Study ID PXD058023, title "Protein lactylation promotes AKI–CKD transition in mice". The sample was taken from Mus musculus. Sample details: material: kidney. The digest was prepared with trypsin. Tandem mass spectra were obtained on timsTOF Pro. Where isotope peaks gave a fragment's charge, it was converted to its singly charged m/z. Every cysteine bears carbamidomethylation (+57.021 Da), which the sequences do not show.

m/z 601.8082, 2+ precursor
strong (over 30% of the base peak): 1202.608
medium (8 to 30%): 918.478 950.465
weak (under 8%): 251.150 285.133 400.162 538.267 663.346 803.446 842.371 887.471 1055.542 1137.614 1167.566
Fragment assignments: 1202.608 [precursor], 918.478 [y7], 1055.542 [y8], 803.446 [y6], 285.133 [b2], 842.371 [b7], 400.162 [b3]
Sequences that fit: {"FHDIDDVK[+86.0368]K": "40%"}
Observed mass: 1201.602 Da